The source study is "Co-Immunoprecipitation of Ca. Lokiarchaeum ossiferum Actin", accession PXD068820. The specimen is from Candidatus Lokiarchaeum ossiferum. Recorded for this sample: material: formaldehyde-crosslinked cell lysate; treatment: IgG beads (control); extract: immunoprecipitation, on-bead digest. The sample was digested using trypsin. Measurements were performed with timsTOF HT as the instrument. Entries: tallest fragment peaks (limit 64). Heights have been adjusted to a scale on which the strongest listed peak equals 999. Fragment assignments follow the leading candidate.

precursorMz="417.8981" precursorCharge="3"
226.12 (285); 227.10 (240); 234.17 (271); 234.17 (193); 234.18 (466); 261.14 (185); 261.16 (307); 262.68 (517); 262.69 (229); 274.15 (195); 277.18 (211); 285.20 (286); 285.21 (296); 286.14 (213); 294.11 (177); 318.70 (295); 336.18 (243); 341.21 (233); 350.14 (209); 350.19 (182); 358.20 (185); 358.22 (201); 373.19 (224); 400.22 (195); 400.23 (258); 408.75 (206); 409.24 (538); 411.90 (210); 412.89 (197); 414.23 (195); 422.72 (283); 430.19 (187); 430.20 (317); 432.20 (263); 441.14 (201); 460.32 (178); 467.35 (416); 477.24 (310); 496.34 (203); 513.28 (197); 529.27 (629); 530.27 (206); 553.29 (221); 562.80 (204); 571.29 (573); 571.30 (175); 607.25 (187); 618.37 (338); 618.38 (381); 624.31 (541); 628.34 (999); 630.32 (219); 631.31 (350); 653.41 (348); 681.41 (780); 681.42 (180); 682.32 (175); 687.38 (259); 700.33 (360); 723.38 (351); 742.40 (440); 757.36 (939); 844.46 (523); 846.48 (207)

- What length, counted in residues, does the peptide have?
  The peptide is 10 residues long.

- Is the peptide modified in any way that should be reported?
  No modifications to list.

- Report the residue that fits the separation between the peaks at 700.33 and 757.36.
  Subtraction gives 57.03, which matches the residue mass of glycine (G) (57.02).

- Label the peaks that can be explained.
  261.16 is y2 | 571.29 is y4 | 286.14 is y4^2+ | 700.33 is y5 | 757.36 is y6 | 285.21 is b2 | 681.41 is b6 | 341.21 is b6^2+ | 844.46 is b7 | 553.29 is b9^2+ | 682.32 is y5-H2O | 414.23 is b7-NH3^2+ | 653.41 is a6 | 411.90 is precursor-H2O^3+

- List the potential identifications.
  RKPLGEYFNK, probability 0.99

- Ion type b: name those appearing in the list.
  b2, b6, b7 and b9.

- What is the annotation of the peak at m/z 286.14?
  m/z 286.14: y4^2+, the last 4 residues (YFNK), charge 2+.